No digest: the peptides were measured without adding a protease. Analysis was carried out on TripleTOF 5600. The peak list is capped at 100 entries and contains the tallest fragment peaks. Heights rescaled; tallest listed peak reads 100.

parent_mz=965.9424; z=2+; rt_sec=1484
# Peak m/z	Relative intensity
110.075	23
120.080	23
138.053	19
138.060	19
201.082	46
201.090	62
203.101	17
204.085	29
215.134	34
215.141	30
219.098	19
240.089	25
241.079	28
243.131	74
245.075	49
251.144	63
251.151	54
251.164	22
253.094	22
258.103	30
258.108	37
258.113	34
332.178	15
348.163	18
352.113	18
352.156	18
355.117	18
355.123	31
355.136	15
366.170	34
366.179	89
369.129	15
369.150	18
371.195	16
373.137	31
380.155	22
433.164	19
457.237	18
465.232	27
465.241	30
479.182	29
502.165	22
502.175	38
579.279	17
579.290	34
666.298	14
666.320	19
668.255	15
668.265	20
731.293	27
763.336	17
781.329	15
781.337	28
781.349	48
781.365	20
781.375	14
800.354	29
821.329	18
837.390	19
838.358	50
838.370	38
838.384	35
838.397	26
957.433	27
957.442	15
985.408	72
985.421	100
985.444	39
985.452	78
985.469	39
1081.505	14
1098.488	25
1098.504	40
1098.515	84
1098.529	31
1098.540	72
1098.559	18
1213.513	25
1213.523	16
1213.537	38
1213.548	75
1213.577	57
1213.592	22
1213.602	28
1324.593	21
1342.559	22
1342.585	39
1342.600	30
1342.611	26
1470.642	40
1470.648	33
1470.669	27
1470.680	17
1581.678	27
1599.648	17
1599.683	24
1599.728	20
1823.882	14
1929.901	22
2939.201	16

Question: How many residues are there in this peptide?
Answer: It has 17 residues.

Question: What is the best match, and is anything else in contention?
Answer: LHDVNSDGFLDEQELEA
Assignment confidence: secure, 99%

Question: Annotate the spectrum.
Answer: 219.098 [y2], 332.178 [y3], 251.151 [b2], 366.179 [b3], 465.241 [b4], 579.290 [b5], 666.320 [b6], 781.349 [b7], 838.370 [b8], 985.444 [b9], 1098.515 [b10], 1213.548 [b11], 1342.585 [b12], 1470.648 [b13], 1599.683 [b14], 800.354 [b14²⁺], 201.090 [y2-H2O], 348.163 [b3-H2O], 763.336 [b7-H2O], 821.329 [b8-NH3], 1081.505 [b10-NH3], 1324.593 [b12-H2O], 1581.678 [b14-H2O], 957.442 [a9], 957.433 [p-NH3²⁺], 355.123 [internal DEQ-H2O], 371.195 [internal QEL], 373.137 [internal DEQ], 502.175 [internal DEQE], 120.080 [F immonium]